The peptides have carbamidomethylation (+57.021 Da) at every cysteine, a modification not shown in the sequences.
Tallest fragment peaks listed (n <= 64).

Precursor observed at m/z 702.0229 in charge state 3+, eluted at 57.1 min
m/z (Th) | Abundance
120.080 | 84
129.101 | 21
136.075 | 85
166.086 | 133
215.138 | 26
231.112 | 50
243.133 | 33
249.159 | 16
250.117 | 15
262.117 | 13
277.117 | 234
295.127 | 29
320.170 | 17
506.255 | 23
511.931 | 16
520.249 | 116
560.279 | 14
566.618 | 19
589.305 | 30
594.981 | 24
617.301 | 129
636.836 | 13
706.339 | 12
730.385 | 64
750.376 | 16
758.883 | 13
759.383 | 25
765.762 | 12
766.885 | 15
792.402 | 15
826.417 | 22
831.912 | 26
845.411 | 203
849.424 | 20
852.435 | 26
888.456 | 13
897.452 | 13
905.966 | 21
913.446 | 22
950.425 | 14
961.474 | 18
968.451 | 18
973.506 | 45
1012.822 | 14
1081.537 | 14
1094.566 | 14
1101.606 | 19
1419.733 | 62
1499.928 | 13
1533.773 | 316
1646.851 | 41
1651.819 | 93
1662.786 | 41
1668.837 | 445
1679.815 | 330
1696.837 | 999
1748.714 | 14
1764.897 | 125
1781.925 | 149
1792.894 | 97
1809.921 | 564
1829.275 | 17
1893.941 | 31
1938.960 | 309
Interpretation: YREAPIDKKGNFNYIEF
Match confidence: 99%
Monoisotopic mass: 2103.0425 Da
Mass error: +2.1 ppm
Matched intensity: 83%
Precursor neutral mass: 2103.047 Da
Order not fixed by the main ion series: Y1-R2, E3-A4, G10-N11
Peak annotations:
1696.837	b14
1809.921	b15
1668.837	a14
1679.815	b14-17
1533.773	b13
1938.960	b16
277.117	y2-18
845.411	b7
1781.925	a15
166.086	y1
617.301	b5
520.249	b4
1792.894	b15-17
136.075	imm(Y)
120.080	imm(F)
730.385	b6
1419.733	b12
973.506	b8
243.133	internal IE
589.305	a5
295.127	y2
215.138	internal IE-28
1101.606	b9
961.474	b16-17^2+
320.170	b2
262.117	internal NF
636.836	b11^2+
758.883	b13-17^2+

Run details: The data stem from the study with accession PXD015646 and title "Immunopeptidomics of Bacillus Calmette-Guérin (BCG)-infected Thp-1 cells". Experimental condition: organism: Homo sapiens infected with Mycobacterium bovis BCG; strain: THP-1; material: macrophage-like cells (PMA-differentiated); treatment: infection with BCG-GFP; extract: HLA class I-bound peptides (W6/32 immunoprecipitation); fraction: pooled odd HPLC fractions. Prep note: protease digestion skipped. The mass spectrometer was Orbitrap Fusion Lumos.